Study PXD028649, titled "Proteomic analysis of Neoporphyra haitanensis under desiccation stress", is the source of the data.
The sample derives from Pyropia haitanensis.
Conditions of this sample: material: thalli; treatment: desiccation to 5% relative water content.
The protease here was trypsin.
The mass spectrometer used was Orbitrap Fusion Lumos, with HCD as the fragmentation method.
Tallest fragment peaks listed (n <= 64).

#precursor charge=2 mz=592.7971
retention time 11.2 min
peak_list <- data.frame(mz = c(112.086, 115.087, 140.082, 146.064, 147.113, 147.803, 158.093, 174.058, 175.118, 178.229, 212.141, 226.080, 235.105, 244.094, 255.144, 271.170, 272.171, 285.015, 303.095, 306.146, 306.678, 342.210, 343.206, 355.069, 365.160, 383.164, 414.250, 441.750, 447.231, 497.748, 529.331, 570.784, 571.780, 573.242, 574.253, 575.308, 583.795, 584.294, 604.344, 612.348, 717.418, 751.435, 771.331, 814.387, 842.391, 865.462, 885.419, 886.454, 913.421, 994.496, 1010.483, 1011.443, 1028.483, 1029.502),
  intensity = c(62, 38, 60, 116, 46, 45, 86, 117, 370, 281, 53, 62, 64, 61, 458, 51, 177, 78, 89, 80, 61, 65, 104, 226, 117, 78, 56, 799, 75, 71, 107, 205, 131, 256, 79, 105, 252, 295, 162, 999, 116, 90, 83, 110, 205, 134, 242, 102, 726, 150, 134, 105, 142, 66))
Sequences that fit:
#1 [+42.0106]-MENRPTAAPR (prob. 0.99)
Modified residues: acetylation on the N-terminus
Chemical formula: C48H81N17O16S
Theoretical neutral mass: 1183.5768 Da
Error: +2.4 ppm
Matched intensity: 70%
Bonds covered: 7 of 9
Measured neutral mass: 1183.580 Da
Residues whose order the peaks leave open: N3-R4, P5-T6
Fragment annotation:
| m/z | ion |
|---|---|
| 112.09 | R-NH3 immonium |
| 146.06 | a1 |
| 158.09 | y1-NH3 |
| 174.06 | b1 |
| 175.12 | y1 |
| 226.08 | int(EN-H2O) |
| 244.09 | int(EN) |
| 255.14 | y2-NH3 |
| 272.17 | y2 |
| 303.10 | b2 |
| 306.68 | y6²⁺ |
| 343.21 | y3 |
| 414.25 | y4 |
| 441.75 | y8²⁺ |
| 497.75 | y9-NH3²⁺ |
| 573.24 | b4 |
| 583.80 | precursor-H2O²⁺ |
| 584.29 | precursor-NH3²⁺ |
| 612.35 | y6 |
| 751.44 | y7-NH3 |
| 771.33 | b6 |
| 814.39 | a7 |
| 842.39 | b7 |
| 865.46 | y8-NH3 |
| 885.42 | a8 |
| 913.42 | b8 |
| 994.50 | y9-NH3 |
| 1010.48 | b9 |